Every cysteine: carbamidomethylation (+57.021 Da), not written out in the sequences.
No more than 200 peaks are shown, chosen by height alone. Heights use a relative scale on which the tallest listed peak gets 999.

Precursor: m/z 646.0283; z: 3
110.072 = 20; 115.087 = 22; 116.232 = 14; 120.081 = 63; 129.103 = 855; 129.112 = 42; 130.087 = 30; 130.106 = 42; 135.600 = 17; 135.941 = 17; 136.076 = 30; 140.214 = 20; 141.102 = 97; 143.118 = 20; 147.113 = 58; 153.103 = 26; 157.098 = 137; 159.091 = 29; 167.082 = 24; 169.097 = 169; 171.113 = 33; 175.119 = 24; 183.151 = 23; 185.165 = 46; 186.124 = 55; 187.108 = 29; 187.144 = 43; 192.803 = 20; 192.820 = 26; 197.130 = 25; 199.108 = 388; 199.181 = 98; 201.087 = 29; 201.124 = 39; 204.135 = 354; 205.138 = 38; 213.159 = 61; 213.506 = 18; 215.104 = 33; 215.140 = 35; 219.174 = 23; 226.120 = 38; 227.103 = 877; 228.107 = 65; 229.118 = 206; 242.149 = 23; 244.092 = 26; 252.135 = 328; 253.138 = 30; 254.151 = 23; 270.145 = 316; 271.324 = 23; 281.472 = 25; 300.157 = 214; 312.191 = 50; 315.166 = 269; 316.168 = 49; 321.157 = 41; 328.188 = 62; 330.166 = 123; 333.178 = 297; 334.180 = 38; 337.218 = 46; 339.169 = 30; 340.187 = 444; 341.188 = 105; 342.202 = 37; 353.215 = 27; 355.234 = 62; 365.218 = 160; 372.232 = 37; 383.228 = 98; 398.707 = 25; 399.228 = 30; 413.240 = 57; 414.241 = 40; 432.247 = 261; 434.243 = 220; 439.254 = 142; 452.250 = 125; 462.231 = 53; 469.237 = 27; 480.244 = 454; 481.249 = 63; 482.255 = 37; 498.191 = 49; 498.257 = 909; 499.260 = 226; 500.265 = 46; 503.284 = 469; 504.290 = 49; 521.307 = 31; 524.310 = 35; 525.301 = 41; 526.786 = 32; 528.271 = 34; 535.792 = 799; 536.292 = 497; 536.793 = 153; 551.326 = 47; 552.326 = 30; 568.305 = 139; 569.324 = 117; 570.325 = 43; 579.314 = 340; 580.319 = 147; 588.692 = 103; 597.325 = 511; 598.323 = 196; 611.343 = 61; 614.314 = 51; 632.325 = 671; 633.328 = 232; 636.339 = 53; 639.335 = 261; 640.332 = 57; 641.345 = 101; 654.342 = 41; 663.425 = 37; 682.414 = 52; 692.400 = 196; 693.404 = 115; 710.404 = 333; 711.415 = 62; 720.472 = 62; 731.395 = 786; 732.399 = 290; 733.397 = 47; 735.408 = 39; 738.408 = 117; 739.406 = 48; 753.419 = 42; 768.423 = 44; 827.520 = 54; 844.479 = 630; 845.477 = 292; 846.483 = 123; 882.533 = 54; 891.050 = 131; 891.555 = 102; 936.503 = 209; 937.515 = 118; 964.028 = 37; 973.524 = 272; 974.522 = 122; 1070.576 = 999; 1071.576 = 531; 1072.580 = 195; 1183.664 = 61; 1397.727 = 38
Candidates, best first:
#1 GVPATIDVLPEIVEAVEGK, confident, 99%
PTMs: none; Error: +3.4 ppm; Share of listed intensity explained: 75%; Cleavages seen: 14 of 18; Protein match: 2-Hydroxyacid oxidase 1 (HAO1, Q9UJM8); Position in protein: 267-285; Taxon: Homo sapiens; Neutral mass: 1935.063 Da; Order taken from the database: G1-V2, A4-D7
Labelled peaks: 129.103 is a2, 130.087 is y1-NH3, 130.106 is a2 isotope, 141.102 is internal-PA-CO, 143.118 is internal-AV-CO, 147.113 is y1, 157.098 is b2, 169.097 is internal-PA, 171.113 is internal-AV, 185.165 is internal-VL-CO, 186.124 is y2-H2O, 187.108 is y2-NH3, 187.144 is internal-TI-CO, 197.130 is internal-VP, 199.108 is internal-PE-CO, 201.087 is internal-EA, 201.124 is internal-ID-CO, 204.135 is y2, 205.138 is y2 isotope, 213.159 is internal-VL, 215.104 is internal-DV, 215.140 is internal-TI, 227.103 is internal-PE, 228.107 is internal-PE isotope, 229.118 is internal-ID, 252.135 is internal-PAT-H2O, 253.138 is internal-PAT-H2O isotope, 254.151 is b3, 270.145 is internal-PAT, 300.157 is internal-VEA, 315.166 is y3-H2O, 316.168 is y3-H2O isotope, 328.188 is internal-IDV, 330.166 is internal-TID, 333.178 is y3, 334.180 is y3 isotope, 340.187 is internal-LPE, 341.188 is internal-LPE isotope, 342.202 is internal-EIV, 383.228 is internal-PATI, 399.228 is internal-VEAV, 413.240 is internal-IVEA, 432.247 is y4, 439.254 is internal-VLPE, 498.257 is internal-PATID, 499.260 is internal-PATID isotope, 500.265 is internal-PATID 2nd isotope, 503.284 is y5, 504.290 is y5 isotope, 521.307 is b6-H2O, 526.786 is y10-H2O++, 535.792 is y10++, 536.292 is y10++ isotope, 536.793 is y10++ 2nd isotope, 597.325 is internal-PATIDV, 598.323 is internal-PATIDV isotope, 614.314 is y6-H2O, 632.325 is y6, 633.328 is y6 isotope, 636.339 is b7-H2O, 639.335 is internal-PEIVEA, 654.342 is b7, 731.395 is y7, 732.399 is y7 isotope, 733.397 is y7 2nd isotope, 735.408 is b8-H2O, 753.419 is b8, 844.479 is y8, 845.477 is y8 isotope, 846.483 is y8 2nd isotope, 973.524 is y9, 974.522 is y9 isotope, 1070.576 is y10, 1071.576 is y10 isotope, 1072.580 is y10 2nd isotope, 1183.664 is y11

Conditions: The sample originates from Homo sapiens. Method used for fragmentation: HCD.